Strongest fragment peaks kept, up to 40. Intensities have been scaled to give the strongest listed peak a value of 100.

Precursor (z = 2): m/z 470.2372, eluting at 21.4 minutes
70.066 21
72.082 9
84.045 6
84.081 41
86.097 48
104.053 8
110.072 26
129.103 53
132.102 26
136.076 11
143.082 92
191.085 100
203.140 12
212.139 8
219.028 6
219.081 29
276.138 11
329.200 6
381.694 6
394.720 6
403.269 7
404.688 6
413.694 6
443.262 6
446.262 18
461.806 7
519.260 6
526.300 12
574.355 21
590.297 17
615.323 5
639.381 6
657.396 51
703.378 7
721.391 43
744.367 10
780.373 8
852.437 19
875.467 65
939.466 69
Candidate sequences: {"SMM(ox)KKDAL": 0.99}
Modifications: oxidation on M3 | Calculated mass: 938.4565 Da | Precursor error: +3.5 ppm | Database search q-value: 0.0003 | Order not fixed by the main ion series: K5-D6
Peak identities: immonium K-NH3 84.08, immonium L/I 86.10, immonium M 104.05, y1 132.10, a2 191.09, y2 203.14, b2 219.08, b7++ 404.69, KKDA internal 443.26, y4 446.26, M(ox)KKD internal 519.26, y5 574.36, y6-CH4SO 657.40, y6-H2O 703.38, y6 721.39, y7 852.44, p 939.47

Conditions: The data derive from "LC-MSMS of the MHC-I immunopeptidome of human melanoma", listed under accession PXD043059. Organism(s): Homo sapiens. Tissue or cell lysis in CHAPS buffer, MHC I immunoprecipitation with W6/32 antibody beads, acid elution, C18 stage-tip peptide isolation; nanoLC-MS/MS on Orbitrap (Q Exactive HF / HF-X), positive mode, data-dependent acquisition. The sample: extract: MHC class I immunoprecipitated peptides. These are peptides measured without any protease digest.